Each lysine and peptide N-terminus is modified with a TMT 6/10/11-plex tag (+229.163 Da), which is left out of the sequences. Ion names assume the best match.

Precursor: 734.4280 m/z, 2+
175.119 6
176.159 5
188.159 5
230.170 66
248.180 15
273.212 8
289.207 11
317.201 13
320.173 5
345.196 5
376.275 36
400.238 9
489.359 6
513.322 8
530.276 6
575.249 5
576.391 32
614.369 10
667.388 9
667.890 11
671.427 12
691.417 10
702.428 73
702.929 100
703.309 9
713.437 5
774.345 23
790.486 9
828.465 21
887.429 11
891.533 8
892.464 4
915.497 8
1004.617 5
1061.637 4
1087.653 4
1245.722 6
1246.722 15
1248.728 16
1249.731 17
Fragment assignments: 376.275 y1, 489.359 y2, 576.391 y3, 691.417 y4, 790.486 y5, 891.533 y6, 1004.617 y7, 317.201 b1, 892.464 b6, 1087.653 y8-CH4SO, 400.238 b2-CH4SO, 513.322 b3-CH4SO, 614.369 b4-CH4SO, 713.437 b5-CH4SO, 828.465 b6-CH4SO, 915.497 b7-CH4SO, 289.207 a1, 702.428 prec-CH4SO²⁺, 230.170 intact tag, 702.929 prec-CH4SO²⁺ 13C
Top candidate: SM(ox)LTVDSIK
Estimated confidence: secure, 99%
Runners-up: -
Calculated monoisotopic mass: 1466.8420 Da | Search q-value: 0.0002 | From protein: Glucose-6-phosphate 1-dehydrogenase (G6pd, P12646) | Location: 77-85 | Species: Drosophila melanogaster | Order taken from the database: none

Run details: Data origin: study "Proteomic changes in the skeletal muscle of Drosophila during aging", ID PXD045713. Taxonomy: Drosophila melanogaster. Experimental condition: run type: fraction series; strain: w1118; material: thorax (skeletal muscle), male; mixed conditions: age 1 week and 8 weeks; fraction: 1. The proteins underwent trypsin digestion. Instrument: Orbitrap Fusion; fragmentation: HCD.